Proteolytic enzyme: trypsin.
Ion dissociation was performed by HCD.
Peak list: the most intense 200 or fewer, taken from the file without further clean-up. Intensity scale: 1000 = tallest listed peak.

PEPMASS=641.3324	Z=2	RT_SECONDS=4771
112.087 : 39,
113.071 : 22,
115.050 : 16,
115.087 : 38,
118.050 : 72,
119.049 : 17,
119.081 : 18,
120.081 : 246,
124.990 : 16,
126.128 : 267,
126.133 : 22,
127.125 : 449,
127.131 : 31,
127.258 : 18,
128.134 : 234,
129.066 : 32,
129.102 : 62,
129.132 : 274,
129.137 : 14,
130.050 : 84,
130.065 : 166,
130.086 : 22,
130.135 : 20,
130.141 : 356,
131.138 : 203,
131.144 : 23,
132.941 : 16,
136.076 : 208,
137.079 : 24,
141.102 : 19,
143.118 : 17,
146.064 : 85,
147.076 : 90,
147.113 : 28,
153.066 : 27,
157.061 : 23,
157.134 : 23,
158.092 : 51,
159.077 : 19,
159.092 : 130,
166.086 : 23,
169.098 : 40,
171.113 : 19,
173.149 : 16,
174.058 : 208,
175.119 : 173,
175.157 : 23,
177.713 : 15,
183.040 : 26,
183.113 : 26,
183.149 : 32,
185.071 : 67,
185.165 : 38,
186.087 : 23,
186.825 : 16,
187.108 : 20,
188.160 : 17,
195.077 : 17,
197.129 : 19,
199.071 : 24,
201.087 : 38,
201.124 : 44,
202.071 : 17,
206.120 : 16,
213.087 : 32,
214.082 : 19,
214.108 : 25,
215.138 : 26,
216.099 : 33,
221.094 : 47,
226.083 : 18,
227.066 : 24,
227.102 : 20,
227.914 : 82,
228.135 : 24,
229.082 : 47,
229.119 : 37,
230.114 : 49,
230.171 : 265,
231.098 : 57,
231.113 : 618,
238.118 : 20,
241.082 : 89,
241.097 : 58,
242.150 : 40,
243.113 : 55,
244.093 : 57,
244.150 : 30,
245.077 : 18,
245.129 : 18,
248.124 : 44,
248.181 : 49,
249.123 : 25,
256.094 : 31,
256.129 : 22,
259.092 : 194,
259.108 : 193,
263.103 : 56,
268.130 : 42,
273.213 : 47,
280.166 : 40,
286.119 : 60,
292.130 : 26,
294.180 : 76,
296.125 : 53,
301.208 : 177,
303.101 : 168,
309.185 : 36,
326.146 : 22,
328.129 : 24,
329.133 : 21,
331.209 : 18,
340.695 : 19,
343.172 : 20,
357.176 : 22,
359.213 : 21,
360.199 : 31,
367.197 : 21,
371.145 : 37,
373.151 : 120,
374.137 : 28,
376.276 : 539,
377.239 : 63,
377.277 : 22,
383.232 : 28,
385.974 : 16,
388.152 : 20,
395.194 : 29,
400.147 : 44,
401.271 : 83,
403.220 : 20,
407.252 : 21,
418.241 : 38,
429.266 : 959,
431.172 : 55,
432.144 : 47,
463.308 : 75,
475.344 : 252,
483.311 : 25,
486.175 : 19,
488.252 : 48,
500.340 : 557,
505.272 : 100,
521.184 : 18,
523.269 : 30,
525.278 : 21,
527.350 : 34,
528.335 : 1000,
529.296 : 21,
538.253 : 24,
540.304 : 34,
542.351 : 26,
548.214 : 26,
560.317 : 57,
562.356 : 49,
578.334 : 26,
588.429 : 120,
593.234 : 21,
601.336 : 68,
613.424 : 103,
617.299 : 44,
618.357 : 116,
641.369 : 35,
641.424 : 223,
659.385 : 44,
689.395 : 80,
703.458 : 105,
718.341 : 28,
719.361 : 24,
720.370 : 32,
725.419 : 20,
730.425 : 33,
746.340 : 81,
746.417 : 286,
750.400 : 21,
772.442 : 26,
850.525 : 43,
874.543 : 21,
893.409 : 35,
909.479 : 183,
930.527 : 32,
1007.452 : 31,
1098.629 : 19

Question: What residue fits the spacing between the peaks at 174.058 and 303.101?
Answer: The gap is 129.043, which matches glutamate (E), residue mass 129.043.

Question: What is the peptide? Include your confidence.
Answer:
- (+42.01)-MEEFDLVK(+229.16) (0.99)

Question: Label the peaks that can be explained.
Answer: imm(F) 120.081, reporter 126.128, reporter 126.133, reporter 127.125, reporter 127.131, reporter 128.134, reporter 129.132, reporter 129.137, reporter 130.135, reporter 130.141, reporter 131.138, reporter 131.144, a1 146.064, b1 174.058, cleaved tag 230.171, b2 303.101, y1 376.276, y1 13C 377.277, b3 432.144, y2 475.344, y3 588.429, y4 703.458, y5 850.525

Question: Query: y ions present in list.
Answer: y1, y2, y3, y4 and y5.

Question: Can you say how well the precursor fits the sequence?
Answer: Computed m/z 641.3335, giving -1.8 ppm error.